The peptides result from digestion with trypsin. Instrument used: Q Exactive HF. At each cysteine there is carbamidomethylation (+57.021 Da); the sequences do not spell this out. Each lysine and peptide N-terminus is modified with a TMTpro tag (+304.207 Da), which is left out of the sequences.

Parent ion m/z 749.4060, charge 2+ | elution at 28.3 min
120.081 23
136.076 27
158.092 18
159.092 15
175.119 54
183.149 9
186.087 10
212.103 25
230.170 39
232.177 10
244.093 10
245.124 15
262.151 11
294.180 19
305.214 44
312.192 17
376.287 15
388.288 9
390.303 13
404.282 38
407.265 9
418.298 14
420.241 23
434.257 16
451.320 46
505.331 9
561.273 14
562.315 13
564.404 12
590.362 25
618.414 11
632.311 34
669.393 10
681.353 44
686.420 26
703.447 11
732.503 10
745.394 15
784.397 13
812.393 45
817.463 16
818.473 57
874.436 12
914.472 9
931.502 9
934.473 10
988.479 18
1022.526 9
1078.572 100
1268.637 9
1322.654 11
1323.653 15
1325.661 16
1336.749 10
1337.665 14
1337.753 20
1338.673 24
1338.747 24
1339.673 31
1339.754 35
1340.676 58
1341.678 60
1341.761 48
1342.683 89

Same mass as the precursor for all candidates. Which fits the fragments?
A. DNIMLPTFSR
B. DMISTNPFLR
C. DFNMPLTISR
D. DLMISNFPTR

C. b and y ions matched: 4 for A, 3 for B, 10 for C and 3 for D.

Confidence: 99%
Peak labels: 1078.57 -> y9; 175.12 -> y1; 812.39 -> b4; 681.35 -> b3; 305.21 -> cleaved tag; 686.42 -> y6; 120.08 -> immonium F; 420.24 -> b1; 294.18 -> PLT-H2O internal; 158.09 -> y1-NH3; 312.19 -> PLT internal; 817.46 -> y7; 245.12 -> y2-NH3; 784.40 -> a4; 262.15 -> y2; 669.39 -> y6-NH3; 931.50 -> y8; 914.47 -> y8-NH3; 1022.53 -> b6